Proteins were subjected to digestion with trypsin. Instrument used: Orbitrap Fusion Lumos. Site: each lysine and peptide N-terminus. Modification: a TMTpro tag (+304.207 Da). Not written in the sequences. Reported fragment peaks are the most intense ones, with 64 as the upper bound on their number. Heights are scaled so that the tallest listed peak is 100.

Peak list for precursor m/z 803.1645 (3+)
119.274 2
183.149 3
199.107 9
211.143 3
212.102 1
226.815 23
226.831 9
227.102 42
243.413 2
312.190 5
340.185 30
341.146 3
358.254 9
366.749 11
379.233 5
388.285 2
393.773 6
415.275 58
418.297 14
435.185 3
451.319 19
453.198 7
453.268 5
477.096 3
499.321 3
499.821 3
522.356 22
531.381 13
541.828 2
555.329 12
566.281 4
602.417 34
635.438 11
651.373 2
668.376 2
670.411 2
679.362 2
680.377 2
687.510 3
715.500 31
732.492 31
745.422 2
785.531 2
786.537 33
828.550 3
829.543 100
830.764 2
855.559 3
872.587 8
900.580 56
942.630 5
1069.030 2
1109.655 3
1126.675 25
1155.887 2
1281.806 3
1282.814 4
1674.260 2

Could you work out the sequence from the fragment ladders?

The precursor at m/z 803.1645 with charge 3+ has a neutral mass of 2406.472 Da.

From the C-terminus, the y series, with water plus one proton (19.018) as its origin:
y1 451.319: +432.301 = K(+304.21)
y2 522.356: +71.037 = A
y3 635.438: +113.082 = L/I
y4 732.492: +97.054 = P
y5 829.543: +97.051 = P
y6 942.630: +113.087 = L/I
y ion 1281.806: +339.176 = a gap, left open
The gap from the last y ion to the whole peptide (MH+) is 1125.67, which corresponds to a gap, left open

b ions, from the N-terminus, starting at a proton (1.007):
b1 418.297: +417.290 = L/I with the terminal +304.21
b2 531.381: +113.084 = L/I
b3 602.417: +71.036 = A
b4 715.500: +113.083 = L/I
b5 786.537: +71.037 = A
b6 900.580: +114.043 = N
b8 1126.675: +226.095 = a gap, perhaps E + P

Result: LLALAN{226.095}{339.176}LPPLAK, incomplete where a mass is shown. Read L as L or I.

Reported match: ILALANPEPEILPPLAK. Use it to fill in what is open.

226.095: PE, 226.095 by calculation
339.176: PEI, 339.179 by calculation
Total: 2406.475 Da calculated, 2406.472 Da from the precursor.

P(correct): 99%
Fragment annotation: 183.149: internal LP-CO, 199.107: internal PE-CO, 211.143: internal LP, 212.102: internal NP, 227.102: internal PE, 340.185: internal PEI, 341.146: internal NPE, 366.749: y4(2+), 379.233: internal PPLA, 415.275: y5(2+), 418.297: b1, 451.319: y1, 453.198: internal PEPE, 453.268: internal PEIL, 522.356: y2, 531.381: b2, 566.281: internal PEPEI, 602.417: b3, 635.438: y3, 679.362: internal PEPEIL, 687.510: a4, 715.500: b4, 732.492: y4, 786.537: b5, 829.543: y5, 872.587: a6, 900.580: b6, 942.630: y6, 1109.655: b8-NH3, 1126.675: b8, 1281.806: y9, 1282.814: y9 13C